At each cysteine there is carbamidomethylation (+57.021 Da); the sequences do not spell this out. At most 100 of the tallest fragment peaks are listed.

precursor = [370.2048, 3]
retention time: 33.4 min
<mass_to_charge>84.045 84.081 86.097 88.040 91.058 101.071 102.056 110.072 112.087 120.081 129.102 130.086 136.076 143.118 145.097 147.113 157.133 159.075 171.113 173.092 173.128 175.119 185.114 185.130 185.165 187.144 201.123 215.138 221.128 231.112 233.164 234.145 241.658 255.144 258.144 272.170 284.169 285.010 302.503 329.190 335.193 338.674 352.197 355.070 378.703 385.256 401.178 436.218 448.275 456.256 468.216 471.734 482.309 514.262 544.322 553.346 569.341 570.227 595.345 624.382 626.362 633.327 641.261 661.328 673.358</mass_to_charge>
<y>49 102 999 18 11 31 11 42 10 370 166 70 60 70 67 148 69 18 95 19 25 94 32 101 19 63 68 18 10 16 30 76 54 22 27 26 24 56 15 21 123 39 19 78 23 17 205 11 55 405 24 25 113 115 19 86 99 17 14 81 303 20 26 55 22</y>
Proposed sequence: REDLFITSK
Reliability: possible
Competing matches: REDIFITSK, possible
The I/L forms fit the peaks equally well.
Labelled peaks, taking the likeliest candidate: immonium E-H2O at 84.045, immonium K-NH3 at 84.081, immonium L/I at 86.097, immonium D at 88.040, immonium E at 102.056, immonium R-NH3 at 112.087, immonium F at 120.081, y1-H2O at 129.102, y1-NH3 at 130.086, y1 at 147.113, internal IT-CO at 187.144, internal IT at 215.138, y2 at 234.145, y3 at 335.193, b6-H2O²⁺ at 378.703, b3 at 401.178, y4 at 448.275, b4 at 514.262, y5 at 595.345, b5 at 661.328

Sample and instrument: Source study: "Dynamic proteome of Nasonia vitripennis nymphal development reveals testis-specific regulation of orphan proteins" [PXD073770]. The specimen is from Nasonia vitripennis. Proteins were subjected to digestion with trypsin. MS/MS acquired on Q Exactive HF.